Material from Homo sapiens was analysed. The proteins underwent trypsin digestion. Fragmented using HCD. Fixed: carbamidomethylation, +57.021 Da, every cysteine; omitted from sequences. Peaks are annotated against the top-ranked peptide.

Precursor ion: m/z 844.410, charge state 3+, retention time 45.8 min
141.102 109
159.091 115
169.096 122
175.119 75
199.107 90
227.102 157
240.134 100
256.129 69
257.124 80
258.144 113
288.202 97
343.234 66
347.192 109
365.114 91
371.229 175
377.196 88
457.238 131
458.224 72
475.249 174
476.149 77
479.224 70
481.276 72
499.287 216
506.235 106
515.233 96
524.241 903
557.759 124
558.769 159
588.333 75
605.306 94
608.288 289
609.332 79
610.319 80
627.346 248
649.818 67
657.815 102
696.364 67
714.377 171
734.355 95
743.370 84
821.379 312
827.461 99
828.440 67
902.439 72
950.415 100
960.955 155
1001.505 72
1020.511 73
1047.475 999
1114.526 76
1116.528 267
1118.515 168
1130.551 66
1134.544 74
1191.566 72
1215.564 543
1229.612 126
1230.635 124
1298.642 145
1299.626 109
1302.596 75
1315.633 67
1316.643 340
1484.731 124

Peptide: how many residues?
The peptide is 22 residues long.

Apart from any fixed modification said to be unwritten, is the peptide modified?
No, none to report.

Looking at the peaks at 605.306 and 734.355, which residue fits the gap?
For a gap of 129.049, the match is glutamate (E), with residue mass 129.043.

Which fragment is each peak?
y1 = 175.12 | y3 = 377.20 | y4 = 506.24 | y5 = 605.31 | y6 = 734.36 | y7 = 821.38 | y8 = 950.42 | y9 = 1047.48 | y9++ = 524.24 | y10 = 1118.52 | y11 = 1215.56 | y11++ = 608.29 | y12 = 1302.60 | b7 = 902.44 | b8 = 1001.51 | b9 = 1116.53 | b9++ = 558.77 | b10 = 1229.61 | b11 = 1316.64 | b13 = 1484.73 | y9-H2O++ = 515.23 | b11-H2O = 1298.64 | b11-NH3 = 1299.63 | b11-H2O++ = 649.82 | PA-CO internal = 141.10 | PA internal = 169.10 | PE-CO internal = 199.11 | PE internal = 227.10 | SPA internal = 256.13 | W immonium = 159.09

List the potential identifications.
WSTLREEVDLSPAPESEVEAMR (confidence 0.99)

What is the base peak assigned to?
That's y9 at m/z 1047.475, in other words the last 9 residues (PESEVEAMR), charge 1+.